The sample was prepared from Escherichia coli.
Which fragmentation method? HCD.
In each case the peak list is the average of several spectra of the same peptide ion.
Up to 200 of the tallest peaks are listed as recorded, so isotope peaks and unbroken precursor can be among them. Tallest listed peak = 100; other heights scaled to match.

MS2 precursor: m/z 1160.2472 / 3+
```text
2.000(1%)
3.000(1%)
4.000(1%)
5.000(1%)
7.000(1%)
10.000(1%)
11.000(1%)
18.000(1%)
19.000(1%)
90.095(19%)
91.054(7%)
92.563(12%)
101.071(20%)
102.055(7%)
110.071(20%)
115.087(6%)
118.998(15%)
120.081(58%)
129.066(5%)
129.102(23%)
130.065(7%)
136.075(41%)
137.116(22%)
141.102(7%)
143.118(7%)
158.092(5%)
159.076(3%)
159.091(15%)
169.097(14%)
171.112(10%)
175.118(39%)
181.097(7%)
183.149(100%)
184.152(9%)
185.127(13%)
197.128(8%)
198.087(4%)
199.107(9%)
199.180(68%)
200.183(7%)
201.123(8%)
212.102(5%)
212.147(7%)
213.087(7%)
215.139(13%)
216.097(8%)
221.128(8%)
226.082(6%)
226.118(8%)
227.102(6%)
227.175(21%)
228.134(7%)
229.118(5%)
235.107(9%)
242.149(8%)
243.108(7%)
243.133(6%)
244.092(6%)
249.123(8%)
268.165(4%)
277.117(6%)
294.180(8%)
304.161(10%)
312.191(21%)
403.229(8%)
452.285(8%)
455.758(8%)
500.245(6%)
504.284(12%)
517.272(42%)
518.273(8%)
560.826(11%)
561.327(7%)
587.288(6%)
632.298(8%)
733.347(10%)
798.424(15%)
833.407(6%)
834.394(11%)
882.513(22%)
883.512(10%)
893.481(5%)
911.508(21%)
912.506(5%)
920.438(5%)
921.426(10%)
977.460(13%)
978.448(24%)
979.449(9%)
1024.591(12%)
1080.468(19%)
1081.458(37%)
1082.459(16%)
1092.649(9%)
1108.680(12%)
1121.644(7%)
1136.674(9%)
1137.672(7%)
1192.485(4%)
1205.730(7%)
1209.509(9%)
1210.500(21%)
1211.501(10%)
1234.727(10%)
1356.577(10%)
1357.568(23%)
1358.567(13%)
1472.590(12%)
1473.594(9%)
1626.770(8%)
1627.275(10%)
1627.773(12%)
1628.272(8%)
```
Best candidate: LIPITSQNRIPLLQNGTFDFECGSTTN(deam)NVER (0.95)
Modifications: deamidation on N27
Chemical formula: C150H240N42O51S
Explained intensity: 45%
Bonds covered: 15 of 30
Residues the ladder does not order: P3-I10, P11-F18
Annotated peaks: 101.07 = imm. Q, 102.06 = imm. E, 120.08 = imm. F, 158.09 = y(1)-NH3+, 175.12 = y(1)+, 199.18 = a(2)+, 200.18 = a(2)+ isotope, 227.18 = b(2)+, 294.18 = int(PIT-H2O), 304.16 = y(2)+, 312.19 = int(PIT), 403.23 = y(3)+, 452.29 = int(PLLQ), 500.25 = y(4)-NH3+, 517.27 = y(4)+, 518.27 = y(4)+ isotope, 632.30 = y(5)+, 733.35 = y(6)+, 834.39 = y(7)+, 921.43 = y(8)+, 978.45 = y(9)+, 979.45 = y(9)+ isotope, 1081.46 = y(10)+, 1082.46 = y(10)+ isotope, 1108.68 = a(10)+, 1136.67 = b(10)+, 1137.67 = b(10)+ isotope, 1192.49 = y(11)-H2O+, 1210.50 = y(11)+, 1211.50 = y(11)+ isotope, 1357.57 = y(12)+, 1358.57 = y(12)+ isotope, 1472.59 = y(13)+, 1473.59 = y(13)+ isotope, 1626.77 = y(29)++, 1627.28 = y(29)++ isotope, 1627.77 = y(29)++ 2nd isotope, 1628.27 = y(29)++ 3rd isotope